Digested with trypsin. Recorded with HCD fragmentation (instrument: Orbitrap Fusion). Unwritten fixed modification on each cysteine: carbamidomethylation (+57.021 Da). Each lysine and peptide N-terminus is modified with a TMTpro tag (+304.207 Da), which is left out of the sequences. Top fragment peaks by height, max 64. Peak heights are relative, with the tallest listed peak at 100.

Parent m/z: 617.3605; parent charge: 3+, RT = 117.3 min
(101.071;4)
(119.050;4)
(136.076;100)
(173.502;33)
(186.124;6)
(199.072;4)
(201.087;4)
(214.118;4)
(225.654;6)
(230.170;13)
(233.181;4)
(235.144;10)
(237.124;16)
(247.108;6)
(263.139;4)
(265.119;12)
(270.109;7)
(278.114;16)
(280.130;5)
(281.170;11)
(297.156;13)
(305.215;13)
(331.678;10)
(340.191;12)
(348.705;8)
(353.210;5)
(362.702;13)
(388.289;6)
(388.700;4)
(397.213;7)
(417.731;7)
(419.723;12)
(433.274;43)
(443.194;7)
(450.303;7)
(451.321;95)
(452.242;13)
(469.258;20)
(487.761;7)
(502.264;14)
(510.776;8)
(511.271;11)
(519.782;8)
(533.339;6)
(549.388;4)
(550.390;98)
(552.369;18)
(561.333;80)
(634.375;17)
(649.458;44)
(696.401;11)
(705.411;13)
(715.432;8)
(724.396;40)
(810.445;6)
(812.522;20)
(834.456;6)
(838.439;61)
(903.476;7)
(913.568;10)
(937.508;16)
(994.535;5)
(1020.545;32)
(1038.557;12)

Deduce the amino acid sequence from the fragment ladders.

Precursor (3+) at m/z 617.3605: neutral mass 1849.060 Da.

Beginning at water plus a proton (19.018), read the y ions from the C-terminus:
y1 451.321: +432.303 = K(+304.21)
y2 550.390: +99.069 = V
y3 649.458: +99.068 = V
y4 812.522: +163.064 = Y
y5 913.568: +101.046 = T
MH+ exceeds the last y ion by 936.50, corresponding to unidentified residues

Reading the b ions from the N-terminus, with a proton (1.007) as the start:
b1 433.274: +432.267 = Q with the terminal +304.21
b2 561.333: +128.059 = Q
b3 724.396: +163.063 = Y
b4 838.439: +114.043 = N
b5 937.508: +99.069 = V
b6 1038.557: +101.049 = T

The sequence assigned to this spectrum is QQYNVTYVVK, and its computed mass is 1849.059 Da.

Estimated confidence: secure
Peak assignments: Imm-Q at 101.071, Imm-Y at 136.076, NV-CO internal at 186.124, NV internal at 214.118, YV-CO internal at 235.144, TY-CO internal at 237.124, TY-H2O internal at 247.108, YV internal at 263.139, TY internal at 265.119, YN internal at 278.114, whole tag at 305.215, b1 at 433.274, y1 at 451.321, a2 at 533.339, y2 at 550.390, b2 at 561.333, y3 at 649.458, a3 at 696.401, b3 at 724.396, a4 at 810.445, y4 at 812.522, b4 at 838.439, y5 at 913.568, b5 at 937.508, b6-H2O at 1020.545, b6 at 1038.557